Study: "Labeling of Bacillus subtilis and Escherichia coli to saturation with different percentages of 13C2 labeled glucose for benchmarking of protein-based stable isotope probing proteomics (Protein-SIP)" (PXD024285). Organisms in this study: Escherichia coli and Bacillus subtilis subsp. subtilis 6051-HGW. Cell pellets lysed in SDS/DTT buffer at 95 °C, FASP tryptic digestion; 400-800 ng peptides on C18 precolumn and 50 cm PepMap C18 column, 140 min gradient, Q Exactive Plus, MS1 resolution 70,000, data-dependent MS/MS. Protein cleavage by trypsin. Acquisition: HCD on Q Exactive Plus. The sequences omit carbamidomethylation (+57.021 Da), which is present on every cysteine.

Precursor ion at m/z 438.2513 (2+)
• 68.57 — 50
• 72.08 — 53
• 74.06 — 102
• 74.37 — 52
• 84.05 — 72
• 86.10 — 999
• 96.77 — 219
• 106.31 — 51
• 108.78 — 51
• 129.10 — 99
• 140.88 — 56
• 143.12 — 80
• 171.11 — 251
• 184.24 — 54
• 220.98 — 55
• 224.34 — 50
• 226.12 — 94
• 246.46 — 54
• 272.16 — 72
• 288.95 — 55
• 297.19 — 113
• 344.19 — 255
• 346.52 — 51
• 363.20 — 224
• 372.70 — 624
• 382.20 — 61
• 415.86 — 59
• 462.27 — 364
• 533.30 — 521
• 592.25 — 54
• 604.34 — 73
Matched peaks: [(86.10, "imm. L/I"), (372.70, "y8-H2O++"), (533.30, "y5"), (462.27, "y4"), (344.19, "y7-H2O++"), (171.11, "b2"), (363.20, "y3"), (74.06, "imm. T"), (143.12, "a2"), (604.34, "y6"), (272.16, "b3"), (72.08, "imm. V")]
Best candidate: LGTAAVTSR, 99%
Mods: none
Calculated monoisotopic mass: 874.4872 Da
Precursor mass error: +0.9 ppm
Matched intensity: 73%
Bond coverage: 5 of 8
Protein: Serine hydroxymethyltransferase (glyA, P39148)
Protein's organism: Bacillus subtilis